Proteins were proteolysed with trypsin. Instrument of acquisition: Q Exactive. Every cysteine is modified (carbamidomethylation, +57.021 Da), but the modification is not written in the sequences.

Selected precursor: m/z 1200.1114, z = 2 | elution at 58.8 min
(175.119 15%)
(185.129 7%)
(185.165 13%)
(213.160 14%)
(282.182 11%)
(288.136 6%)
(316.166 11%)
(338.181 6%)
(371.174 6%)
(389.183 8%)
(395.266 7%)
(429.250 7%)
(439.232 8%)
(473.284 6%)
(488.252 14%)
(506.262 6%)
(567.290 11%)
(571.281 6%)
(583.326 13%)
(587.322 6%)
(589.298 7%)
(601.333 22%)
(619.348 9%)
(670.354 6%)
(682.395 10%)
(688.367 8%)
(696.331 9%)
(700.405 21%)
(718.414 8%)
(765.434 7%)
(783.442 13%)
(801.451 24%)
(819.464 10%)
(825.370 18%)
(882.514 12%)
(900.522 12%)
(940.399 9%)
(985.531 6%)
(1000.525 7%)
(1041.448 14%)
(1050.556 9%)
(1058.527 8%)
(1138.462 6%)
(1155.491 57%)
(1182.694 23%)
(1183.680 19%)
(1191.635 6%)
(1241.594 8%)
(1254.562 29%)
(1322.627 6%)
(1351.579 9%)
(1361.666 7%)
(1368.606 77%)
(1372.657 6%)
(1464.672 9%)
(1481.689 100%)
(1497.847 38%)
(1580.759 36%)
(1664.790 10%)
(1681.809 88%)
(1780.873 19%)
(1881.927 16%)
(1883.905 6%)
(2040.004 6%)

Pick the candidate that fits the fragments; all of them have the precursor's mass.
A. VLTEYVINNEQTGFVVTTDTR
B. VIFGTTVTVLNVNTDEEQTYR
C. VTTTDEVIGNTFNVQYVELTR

B: VIFGTTVTVLNVNTDEEQTYR. Matched fragment ions of the b and y series: 2 for A, 21 for B and 2 for C.

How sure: almost certain, 99%
Ions assigned:
mz,ion
175.119,y1
185.165,a2
213.160,b2
338.181,y2
439.232,y3
567.290,y4
601.333,b6-H2O
619.348,b6
696.331,y5
700.405,b7-H2O
718.414,b7
801.451,b8-H2O
819.464,b8
825.370,y6
900.522,b9-H2O
940.399,y7
1041.448,y8
1138.462,y9-NH3
1155.491,y9
1254.562,y10
1351.579,y11-NH3
1368.606,y11
1464.672,y12-NH3
1481.689,y12
1580.759,y13
1664.790,y14-NH3
1681.809,y14
1780.873,y15
1881.927,y16
2040.004,y18